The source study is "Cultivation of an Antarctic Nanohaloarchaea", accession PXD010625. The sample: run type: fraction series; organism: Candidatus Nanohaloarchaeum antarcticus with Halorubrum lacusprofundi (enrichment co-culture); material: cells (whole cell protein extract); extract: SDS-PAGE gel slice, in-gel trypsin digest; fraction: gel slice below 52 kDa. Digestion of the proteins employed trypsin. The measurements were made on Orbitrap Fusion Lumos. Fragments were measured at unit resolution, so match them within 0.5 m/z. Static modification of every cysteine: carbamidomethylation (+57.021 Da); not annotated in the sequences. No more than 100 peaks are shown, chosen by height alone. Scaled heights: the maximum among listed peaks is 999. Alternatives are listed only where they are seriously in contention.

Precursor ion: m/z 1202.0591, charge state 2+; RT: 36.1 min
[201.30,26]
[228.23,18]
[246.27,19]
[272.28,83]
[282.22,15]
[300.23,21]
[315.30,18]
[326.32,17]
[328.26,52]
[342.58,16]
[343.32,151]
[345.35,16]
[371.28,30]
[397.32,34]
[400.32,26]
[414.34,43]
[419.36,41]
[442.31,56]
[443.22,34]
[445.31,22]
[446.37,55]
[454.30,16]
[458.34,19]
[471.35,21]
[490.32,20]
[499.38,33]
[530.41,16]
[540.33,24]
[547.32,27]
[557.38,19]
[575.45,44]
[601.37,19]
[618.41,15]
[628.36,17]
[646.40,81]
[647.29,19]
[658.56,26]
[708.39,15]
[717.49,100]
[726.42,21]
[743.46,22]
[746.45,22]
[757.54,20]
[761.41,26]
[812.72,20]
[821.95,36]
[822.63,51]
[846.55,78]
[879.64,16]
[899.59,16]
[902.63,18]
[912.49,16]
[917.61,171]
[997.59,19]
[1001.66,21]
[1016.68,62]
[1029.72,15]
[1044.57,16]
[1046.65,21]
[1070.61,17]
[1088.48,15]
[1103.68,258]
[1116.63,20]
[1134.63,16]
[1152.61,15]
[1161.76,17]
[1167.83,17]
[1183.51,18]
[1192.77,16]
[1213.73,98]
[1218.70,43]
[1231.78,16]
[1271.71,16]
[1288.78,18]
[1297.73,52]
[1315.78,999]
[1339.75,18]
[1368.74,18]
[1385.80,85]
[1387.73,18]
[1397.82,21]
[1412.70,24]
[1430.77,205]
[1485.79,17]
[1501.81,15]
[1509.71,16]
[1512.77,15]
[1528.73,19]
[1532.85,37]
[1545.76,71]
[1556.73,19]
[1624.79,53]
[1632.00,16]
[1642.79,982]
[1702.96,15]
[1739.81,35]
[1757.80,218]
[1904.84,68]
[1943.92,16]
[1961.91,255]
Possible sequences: {"AAEAVGFDPDDPDSVAEAAETVAR": "high, 90%"}
Chemical formula: C101H155N27O41
Theoretical neutral mass: 2402.0874 Da
Residues the ladder does not order: A1-E3, F7-D8, A23-R24
Peak identities: y2 = 246.27; b3 = 272.28; y3-17 = 328.26; b4 = 343.32; y3 = 345.35; a5 = 414.34; b5 = 442.31; y4 = 446.37; a6 = 471.35; b6 = 499.38; y5 = 575.45; y6 or b7 = 646.40; y13^2 = 658.56; y7 = 717.49; b8-18 = 743.46; b8 = 761.41; y16^2 = 821.95; y8 = 846.55; y9 = 917.61; y10 = 1016.68; y11 = 1103.68; y12 = 1218.70; y13-18 = 1297.73; y13 = 1315.78; y14-18 = 1412.70; y14 = 1430.77; y15 = 1545.76; y16-18 = 1624.79; y16 = 1642.79; b18 or y17 = 1757.80; y18 = 1904.84; y19 = 1961.91